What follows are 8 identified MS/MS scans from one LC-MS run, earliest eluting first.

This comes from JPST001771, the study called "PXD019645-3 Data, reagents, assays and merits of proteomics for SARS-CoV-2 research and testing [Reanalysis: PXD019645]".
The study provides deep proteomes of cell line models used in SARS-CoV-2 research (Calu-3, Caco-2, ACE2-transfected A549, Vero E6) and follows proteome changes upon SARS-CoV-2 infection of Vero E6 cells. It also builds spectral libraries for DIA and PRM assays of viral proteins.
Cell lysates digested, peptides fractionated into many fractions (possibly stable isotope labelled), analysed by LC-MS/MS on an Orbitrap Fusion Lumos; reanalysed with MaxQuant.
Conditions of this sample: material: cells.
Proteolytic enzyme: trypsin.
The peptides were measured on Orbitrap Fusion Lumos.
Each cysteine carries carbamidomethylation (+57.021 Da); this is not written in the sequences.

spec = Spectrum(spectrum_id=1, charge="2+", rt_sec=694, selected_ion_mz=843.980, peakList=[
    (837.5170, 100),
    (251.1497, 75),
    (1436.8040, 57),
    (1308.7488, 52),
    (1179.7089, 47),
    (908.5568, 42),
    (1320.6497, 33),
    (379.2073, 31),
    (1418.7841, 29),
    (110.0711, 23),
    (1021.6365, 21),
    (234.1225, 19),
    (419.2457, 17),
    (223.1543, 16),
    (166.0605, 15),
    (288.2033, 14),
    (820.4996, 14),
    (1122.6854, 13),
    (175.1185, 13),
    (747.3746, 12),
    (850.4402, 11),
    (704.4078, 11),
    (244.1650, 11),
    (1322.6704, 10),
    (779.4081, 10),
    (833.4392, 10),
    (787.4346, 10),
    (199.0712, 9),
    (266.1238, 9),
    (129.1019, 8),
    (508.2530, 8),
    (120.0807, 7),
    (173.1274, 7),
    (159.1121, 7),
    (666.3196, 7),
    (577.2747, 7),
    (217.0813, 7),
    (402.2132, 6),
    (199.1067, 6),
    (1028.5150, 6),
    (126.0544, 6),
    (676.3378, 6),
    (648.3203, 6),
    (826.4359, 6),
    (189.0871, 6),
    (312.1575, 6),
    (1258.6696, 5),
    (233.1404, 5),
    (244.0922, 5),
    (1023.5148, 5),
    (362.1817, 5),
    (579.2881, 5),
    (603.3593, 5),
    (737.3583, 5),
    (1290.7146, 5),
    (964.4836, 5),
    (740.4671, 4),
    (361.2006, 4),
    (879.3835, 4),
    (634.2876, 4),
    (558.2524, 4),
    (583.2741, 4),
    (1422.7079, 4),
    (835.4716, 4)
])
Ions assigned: 175.1185 y1, 288.2033 y2, 740.4671 y6, 837.5170 y7, 908.5568 y8, 1021.6365 y9, 1122.6854 y10, 1179.7089 y11, 1308.7488 y12, 1436.8040 y13, 787.4346 y14^2+, 251.1497 b2, 379.2073 b3, 508.2530 b4, 666.3196 b6, 779.4081 b7, 850.4402 b8, 820.4996 y7-17, 1418.7841 y13-18, 233.1404 b2-18, 361.2006 b3-18, 362.1817 b3-17, 223.1543 a2, 835.4716 precursor-17^2+, 266.1238 internal-HQ, 110.0711 immonium H
Peptide call: LHQEGTLAPPILELR 0.99
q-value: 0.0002

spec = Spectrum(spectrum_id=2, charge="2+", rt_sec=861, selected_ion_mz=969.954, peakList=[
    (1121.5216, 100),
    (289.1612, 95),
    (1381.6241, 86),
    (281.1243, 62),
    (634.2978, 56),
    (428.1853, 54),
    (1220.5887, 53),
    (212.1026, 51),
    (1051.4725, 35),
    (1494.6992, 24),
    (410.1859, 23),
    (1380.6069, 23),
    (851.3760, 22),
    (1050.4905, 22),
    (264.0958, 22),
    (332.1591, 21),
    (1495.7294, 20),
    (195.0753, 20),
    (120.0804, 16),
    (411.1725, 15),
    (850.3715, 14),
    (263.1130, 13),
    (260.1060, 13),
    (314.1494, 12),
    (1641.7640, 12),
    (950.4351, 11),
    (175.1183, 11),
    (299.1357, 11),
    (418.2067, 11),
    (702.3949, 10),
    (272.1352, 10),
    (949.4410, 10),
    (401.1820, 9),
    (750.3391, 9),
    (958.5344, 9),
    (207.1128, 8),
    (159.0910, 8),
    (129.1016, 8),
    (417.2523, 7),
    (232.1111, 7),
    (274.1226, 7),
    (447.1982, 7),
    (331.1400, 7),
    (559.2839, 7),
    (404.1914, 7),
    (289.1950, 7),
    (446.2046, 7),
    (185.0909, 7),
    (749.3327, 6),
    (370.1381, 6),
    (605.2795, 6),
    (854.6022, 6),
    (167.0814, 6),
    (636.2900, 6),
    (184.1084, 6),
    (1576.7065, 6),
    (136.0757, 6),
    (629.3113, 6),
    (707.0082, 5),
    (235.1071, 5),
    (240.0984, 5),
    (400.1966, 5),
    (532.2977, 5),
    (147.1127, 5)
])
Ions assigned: 175.1183 y1, 289.1612 y2, 404.1914 y3, 634.2978 y5, 749.3327 y6, 850.3715 y7, 949.4410 y8, 1050.4905 y9, 1121.5216 y10, 1220.5887 y11, 1380.6069 y12, 212.1026 b2, 299.1357 b3, 446.2046 b4, 559.2839 b5, 272.1352 y2-17, 195.0753 b2-17, 281.1243 b3-18, 428.1853 b4-18, 184.1084 a2, 418.2067 a4, 167.0814 internal-PS-18, 185.0909 internal-PS, 207.1128 internal-SF-28, 232.1111 internal-CV-28, 235.1071 internal-SF, 260.1060 internal-CV, 274.1226 internal-IC, 314.1494 internal-PSF-18, 332.1591 internal-PSF, 120.0804 immonium F
Peptide call: NPSFICVATVTDMVDNR 0.99
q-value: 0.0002

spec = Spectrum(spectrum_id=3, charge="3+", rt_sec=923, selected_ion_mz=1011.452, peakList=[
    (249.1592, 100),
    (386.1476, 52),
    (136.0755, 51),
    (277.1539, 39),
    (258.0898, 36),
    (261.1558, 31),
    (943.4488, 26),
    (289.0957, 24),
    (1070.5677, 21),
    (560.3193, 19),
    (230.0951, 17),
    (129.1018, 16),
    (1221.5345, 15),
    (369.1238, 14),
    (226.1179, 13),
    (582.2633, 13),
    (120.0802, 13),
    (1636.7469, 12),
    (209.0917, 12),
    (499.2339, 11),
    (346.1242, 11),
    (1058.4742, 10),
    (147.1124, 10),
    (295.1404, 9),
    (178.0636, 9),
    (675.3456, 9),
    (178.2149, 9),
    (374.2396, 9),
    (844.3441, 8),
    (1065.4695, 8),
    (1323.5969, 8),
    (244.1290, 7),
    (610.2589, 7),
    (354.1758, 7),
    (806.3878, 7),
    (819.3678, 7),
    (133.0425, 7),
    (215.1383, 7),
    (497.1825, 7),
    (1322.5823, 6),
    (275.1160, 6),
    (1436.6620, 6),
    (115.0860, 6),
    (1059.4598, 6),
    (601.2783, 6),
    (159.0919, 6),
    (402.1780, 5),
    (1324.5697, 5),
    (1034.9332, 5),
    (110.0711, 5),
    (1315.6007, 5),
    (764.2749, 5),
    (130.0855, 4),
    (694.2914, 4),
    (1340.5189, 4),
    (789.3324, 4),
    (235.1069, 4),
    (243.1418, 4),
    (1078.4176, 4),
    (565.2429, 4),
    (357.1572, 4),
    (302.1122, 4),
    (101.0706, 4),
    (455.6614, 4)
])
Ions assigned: 147.1124 y1, 261.1558 y2, 374.2396 y3, 560.3193 y4, 675.3456 y5, 806.3878 y6, 943.4488 y7, 1058.4742 y8, 1221.5345 y9, 1322.5823 y10, 1636.7469 y14, 277.1539 b2, 129.1018 y1-18, 130.0855 y1-17, 244.1290 y2-17, 249.1592 a2, 215.1383 internal-LT, 230.0951 internal-PC-28, 258.0898 internal-PC, 289.0957 internal-CQ, 302.1122 internal-DW, 346.1242 internal-TED, 386.1476 internal-PCQ, 402.1780 internal-CQL, 499.2339 internal-PCQL, 101.0706 immonium Q, 110.0711 immonium H, 120.0802 immonium F, 133.0425 immonium C(cam), 136.0755 immonium Y, 159.0919 immonium W, 1323.5969 y10 isotope
Peptide call: YIEPCQLTEDFGGSLTYDHMDWLNK 0.99
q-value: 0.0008

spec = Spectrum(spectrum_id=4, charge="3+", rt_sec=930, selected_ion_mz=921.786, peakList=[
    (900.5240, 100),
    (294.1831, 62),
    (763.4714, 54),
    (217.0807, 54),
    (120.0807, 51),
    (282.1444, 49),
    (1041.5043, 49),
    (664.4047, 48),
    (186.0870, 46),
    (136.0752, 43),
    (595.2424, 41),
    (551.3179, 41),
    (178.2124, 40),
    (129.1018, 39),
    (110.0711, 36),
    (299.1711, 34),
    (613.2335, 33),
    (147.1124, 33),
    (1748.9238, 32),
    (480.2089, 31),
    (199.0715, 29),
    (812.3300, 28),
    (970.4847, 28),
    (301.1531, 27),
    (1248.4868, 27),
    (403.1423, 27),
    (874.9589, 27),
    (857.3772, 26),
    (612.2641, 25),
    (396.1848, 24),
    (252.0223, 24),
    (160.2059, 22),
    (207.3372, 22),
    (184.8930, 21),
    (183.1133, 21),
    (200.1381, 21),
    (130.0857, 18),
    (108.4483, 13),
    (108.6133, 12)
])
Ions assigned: 147.1124 y1, 294.1831 y2, 551.3179 y5, 664.4047 y6, 763.4714 y7, 900.5240 y8, 186.0870 b2, 299.1711 b3, 129.1018 y1-18, 130.0857 y1-17, 282.1444 b3-17, 396.1848 b4-18, 612.2641 b6-18, 199.0715 internal-DT-18, 217.0807 internal-DT, 301.1531 internal-SVN, 403.1423 internal-DTDA, 110.0711 immonium H, 120.0807 immonium F, 136.0752 immonium Y
Peptide call: QGLDTDAESVNLDDYNIHVIASVFK 0.90
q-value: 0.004

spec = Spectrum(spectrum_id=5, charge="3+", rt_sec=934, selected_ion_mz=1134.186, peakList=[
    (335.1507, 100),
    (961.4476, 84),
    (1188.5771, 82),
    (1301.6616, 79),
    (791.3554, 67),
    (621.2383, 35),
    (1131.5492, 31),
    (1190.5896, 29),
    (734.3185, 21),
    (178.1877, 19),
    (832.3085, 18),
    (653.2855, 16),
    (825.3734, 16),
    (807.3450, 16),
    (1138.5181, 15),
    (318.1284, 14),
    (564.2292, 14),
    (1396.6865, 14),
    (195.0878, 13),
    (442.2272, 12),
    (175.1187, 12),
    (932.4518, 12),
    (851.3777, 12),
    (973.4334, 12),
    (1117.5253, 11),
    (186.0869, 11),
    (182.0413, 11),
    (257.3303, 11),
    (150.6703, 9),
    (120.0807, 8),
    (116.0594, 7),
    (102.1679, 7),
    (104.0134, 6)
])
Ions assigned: 175.1187 y1, 335.1507 y2, 564.2292 y5, 621.2383 y6, 734.3185 y7, 791.3554 y8, 961.4476 y10, 1131.5492 y12, 1188.5771 y13, 1301.6616 y14, 195.0878 b2, 653.2855 b6, 825.3734 b8, 318.1284 y2-17, 186.0869 internal-GQ, 120.0807 immonium F
Peptide call: GHTELDTAFM[Oxidation]YSDGQSETILGGLGLGLGGGDCR 0.90
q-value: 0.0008

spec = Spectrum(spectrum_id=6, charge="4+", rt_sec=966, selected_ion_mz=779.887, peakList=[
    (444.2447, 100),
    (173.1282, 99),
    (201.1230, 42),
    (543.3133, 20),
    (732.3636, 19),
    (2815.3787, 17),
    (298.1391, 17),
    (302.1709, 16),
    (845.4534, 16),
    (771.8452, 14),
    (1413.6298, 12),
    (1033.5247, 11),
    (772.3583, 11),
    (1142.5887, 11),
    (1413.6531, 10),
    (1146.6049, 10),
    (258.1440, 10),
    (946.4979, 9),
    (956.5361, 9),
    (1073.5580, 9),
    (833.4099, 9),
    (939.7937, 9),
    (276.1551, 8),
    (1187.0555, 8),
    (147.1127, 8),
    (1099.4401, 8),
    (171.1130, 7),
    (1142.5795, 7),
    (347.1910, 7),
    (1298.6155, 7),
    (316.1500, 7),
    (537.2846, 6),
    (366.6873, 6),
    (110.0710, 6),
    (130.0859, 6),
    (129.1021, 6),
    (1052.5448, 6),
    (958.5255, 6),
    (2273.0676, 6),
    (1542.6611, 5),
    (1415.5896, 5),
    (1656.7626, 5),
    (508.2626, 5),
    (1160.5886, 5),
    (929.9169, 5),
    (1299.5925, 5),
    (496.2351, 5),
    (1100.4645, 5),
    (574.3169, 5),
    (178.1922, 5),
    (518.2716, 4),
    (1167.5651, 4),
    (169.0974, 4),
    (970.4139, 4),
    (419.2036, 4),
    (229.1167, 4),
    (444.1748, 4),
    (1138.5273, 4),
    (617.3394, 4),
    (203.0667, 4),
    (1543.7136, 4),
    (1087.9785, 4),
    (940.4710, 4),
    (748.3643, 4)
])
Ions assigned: 147.1127 y1, 276.1551 y2, 347.1910 y3, 444.2447 y4, 543.3133 y5, 1052.5448 y9, 1167.5651 y10, 1298.6155 y11, 1413.6531 y12, 771.8452 y13^2+, 2815.3787 y25, 201.1230 b2, 302.1709 b3, 1033.5247 b10, 1146.6049 b11, 129.1021 y1-18, 130.0859 y1-17, 258.1440 y2-18, 518.2716 y9-17^2+, 508.2626 b10-18^2+, 173.1282 a2, 169.0974 internal-PA, 203.0667 internal-DS, 229.1167 internal-DL, 298.1391 internal-PAE, 316.1500 internal-LDS, 419.2036 internal-PPSH, 496.2351 internal-CHVV, 617.3394 internal-PPSHVV, 110.0710 immonium H
Peptide call: SITPPSHVVDLLDSIEDMDLCHVVPAEK 0.99
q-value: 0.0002

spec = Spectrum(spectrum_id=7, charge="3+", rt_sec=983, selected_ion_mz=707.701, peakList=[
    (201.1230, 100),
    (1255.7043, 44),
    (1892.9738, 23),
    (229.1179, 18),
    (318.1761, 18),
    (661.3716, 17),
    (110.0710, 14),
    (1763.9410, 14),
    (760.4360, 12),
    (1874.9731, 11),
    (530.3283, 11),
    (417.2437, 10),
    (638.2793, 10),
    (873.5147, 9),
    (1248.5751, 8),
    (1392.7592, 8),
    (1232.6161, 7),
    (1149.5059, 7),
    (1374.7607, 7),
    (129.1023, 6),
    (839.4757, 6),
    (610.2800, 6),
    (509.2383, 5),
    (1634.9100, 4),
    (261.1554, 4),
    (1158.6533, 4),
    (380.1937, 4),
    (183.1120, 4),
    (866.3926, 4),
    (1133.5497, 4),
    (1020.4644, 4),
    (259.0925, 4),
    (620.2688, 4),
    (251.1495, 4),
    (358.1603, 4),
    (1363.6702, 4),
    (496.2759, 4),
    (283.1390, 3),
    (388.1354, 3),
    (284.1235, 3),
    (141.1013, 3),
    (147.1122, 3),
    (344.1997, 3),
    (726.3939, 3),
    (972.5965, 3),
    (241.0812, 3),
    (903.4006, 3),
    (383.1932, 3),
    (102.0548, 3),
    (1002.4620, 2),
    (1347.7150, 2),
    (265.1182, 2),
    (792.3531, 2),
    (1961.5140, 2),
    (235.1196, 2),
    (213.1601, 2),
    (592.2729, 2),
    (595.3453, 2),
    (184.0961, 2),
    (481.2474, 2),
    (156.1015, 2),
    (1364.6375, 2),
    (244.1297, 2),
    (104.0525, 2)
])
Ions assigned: 147.1122 y1, 261.1554 y2, 318.1761 y3, 417.2437 y4, 530.3283 y5, 661.3716 y6, 760.4360 y7, 873.5147 y8, 972.5965 y9, 1158.6533 y11, 1255.7043 y12, 1392.7592 y13, 1634.9100 y15, 1763.9410 y16, 1892.9738 y17, 229.1179 b2, 358.1603 b3, 866.3926 b7, 1020.4644 b9, 1149.5059 b10, 1248.5751 b11, 129.1023 y1-18, 244.1297 y2-17, 1374.7607 y13-18, 1874.9731 y17-18, 1002.4620 b9-18, 201.1230 a2, 213.1601 internal-VL, 235.1196 internal-HP, 241.0812 internal-EE-18, 251.1495 internal-LH, 259.0925 internal-EE, 284.1235 internal-PGE, 344.1997 internal-LVM, 380.1937 internal-ELH, 383.1932 internal-PGEV, 388.1354 internal-EEE, 496.2759 internal-PGEVL, 509.2383 internal-EELH, 595.3453 internal-PGEVLV, 102.0548 immonium E, 104.0525 immonium M, 110.0710 immonium H
Peptide call: DLEEELHPGEVLVMLVGNK 0.99
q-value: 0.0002

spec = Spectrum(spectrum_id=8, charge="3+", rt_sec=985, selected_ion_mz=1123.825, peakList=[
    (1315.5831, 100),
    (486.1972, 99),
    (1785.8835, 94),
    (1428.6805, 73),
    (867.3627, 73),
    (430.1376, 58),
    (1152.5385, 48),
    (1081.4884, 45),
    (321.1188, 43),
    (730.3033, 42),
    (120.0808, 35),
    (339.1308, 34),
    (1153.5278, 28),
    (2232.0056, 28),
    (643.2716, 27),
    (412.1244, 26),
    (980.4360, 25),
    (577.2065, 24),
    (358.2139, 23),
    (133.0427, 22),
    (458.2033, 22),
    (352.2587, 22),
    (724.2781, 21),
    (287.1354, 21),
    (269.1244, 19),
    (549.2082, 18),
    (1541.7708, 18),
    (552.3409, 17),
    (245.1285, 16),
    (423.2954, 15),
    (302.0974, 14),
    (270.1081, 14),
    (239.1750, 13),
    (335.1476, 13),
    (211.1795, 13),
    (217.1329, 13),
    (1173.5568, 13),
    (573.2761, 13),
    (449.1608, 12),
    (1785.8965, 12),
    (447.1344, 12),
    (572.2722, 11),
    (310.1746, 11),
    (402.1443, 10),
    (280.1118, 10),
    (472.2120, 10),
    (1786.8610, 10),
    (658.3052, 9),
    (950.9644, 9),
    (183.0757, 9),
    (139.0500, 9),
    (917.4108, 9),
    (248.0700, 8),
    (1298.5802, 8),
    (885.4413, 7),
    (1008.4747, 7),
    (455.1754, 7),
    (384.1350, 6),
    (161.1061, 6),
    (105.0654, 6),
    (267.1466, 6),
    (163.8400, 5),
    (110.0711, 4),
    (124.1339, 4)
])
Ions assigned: 335.1476 y2, 472.2120 y3, 643.2716 y5, 730.3033 y6, 867.3627 y7, 980.4360 y8, 1081.4884 y9, 1152.5385 y10, 1315.5831 y11, 658.3052 y11^2+, 1428.6805 y12, 1541.7708 y13, 1785.8835 y15, 950.9644 y16^2+, 1008.4747 y17^2+, 2232.0056 y19, 183.0757 b2, 270.1081 b3, 430.1376 b4, 577.2065 b5, 724.2781 b6, 455.1754 y3-17, 1298.5802 y11-17, 412.1244 b4-18, 402.1443 a4, 549.2082 a5, 217.1329 internal-PF-28, 245.1285 internal-PF, 248.0700 internal-SC, 302.0974 internal-ADD, 358.2139 internal-PFL, 447.1344 internal-SEDD, 110.0711 immonium H, 120.0808 immonium F, 133.0427 immonium C(cam)
Peptide call: [Gln->pyro-Glu]-QASCFFADDISEDDPFLLYATLHSGNHCR 0.99
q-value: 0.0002